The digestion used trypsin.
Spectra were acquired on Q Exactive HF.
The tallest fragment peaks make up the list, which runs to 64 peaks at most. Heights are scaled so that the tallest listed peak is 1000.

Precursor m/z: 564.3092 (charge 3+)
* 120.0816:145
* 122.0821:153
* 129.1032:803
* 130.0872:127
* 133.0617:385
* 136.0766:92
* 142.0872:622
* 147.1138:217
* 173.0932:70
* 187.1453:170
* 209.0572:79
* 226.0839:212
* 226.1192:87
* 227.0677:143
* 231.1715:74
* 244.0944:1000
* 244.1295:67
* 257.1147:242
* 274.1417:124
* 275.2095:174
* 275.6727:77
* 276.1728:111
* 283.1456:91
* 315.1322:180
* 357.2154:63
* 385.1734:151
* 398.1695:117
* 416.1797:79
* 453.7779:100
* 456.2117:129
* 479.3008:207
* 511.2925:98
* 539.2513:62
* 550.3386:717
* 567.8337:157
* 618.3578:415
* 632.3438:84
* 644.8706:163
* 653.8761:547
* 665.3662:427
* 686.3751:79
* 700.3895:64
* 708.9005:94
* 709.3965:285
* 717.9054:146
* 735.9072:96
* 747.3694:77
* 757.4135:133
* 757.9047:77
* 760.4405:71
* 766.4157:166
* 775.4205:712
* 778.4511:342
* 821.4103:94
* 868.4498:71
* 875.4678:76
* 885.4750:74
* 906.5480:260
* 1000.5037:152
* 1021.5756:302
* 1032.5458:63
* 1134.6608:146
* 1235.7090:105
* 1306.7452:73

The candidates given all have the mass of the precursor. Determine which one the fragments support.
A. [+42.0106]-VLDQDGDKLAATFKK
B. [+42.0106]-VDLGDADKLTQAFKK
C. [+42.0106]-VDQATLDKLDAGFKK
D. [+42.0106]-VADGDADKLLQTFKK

Option C.

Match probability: 0.99
Ions assigned: y1 = 147.1138; y2 = 275.2095; y4 = 479.3008; y5 = 550.3386; y5++ = 275.6727; y6 = 665.3662; y7 = 778.4511; y8 = 906.5480; y8++ = 453.7779; y9 = 1021.5756; y9++ = 511.2925; y10 = 1134.6608; y10++ = 567.8337; y11 = 1235.7090; y11++ = 618.3578; y12 = 1306.7452; y12++ = 653.8761; y13++ = 717.9054; y14++ = 775.4205; b1 = 142.0872; b2 = 257.1147; b3 = 385.1734; b4 = 456.2117; y1-H2O = 129.1032; y1-NH3 = 130.0872; y7-H2O = 760.4405; y12-H2O++ = 644.8706; y13-H2O++ = 708.9005; y13-NH3++ = 709.3965; y14-H2O++ = 766.4157; b5-H2O = 539.2513; int(AT) = 173.0932; int(DQ) = 244.0944; int(DK) = 244.1295; int(FK) = 276.1728; int(DQA) = 315.1322; int(LDK) = 357.2154; int(DQAT) = 416.1797; Imm-F = 120.0816